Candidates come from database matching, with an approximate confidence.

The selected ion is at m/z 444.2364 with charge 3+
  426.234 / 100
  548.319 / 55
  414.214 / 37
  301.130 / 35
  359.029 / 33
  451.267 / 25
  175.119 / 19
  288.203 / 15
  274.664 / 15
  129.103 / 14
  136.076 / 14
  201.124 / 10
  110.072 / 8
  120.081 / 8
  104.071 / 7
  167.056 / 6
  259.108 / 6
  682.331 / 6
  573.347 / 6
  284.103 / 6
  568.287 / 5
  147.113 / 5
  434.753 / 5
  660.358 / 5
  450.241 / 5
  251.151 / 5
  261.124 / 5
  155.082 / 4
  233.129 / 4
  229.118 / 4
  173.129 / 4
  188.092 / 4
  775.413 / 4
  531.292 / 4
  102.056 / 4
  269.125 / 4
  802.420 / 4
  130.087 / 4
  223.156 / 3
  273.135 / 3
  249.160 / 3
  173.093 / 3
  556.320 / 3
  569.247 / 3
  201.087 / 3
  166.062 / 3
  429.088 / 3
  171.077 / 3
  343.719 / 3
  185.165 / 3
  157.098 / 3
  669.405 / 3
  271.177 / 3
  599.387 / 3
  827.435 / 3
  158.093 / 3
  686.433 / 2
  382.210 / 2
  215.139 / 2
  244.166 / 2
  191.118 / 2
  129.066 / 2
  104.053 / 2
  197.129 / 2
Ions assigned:
110.072: H immonium
136.076: Y immonium
155.082: internal PG
158.093: y1-17
175.119: y1
223.156: internal HI-28
233.129: internal PY-28
251.151: internal HI
261.124: internal PY
269.125: internal PGN
271.177: y2-17
273.135: a2
274.664: y4^2
288.203: y2
301.130: b2
382.210: y6^2
414.214: b3
450.241: y8-18^2
451.267: y3
531.292: y4-17
548.319: y4
568.287: b5
682.331: b6
802.420: y7-18
Candidate: YHIPGNTPYIR
Confidence in the match: 0.99
Modifications: none; Mass error: +3.3 ppm; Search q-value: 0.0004; Order taken from the database: Y1-H2, P4-G5

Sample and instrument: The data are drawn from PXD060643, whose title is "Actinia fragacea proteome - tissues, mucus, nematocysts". Species sampled: Actinia fragacea. Recorded for this sample: extract: SDT buffer protein extract, trypsin digest. The protease here was trypsin. How were the spectra acquired? On Q Exactive HF, using HCD.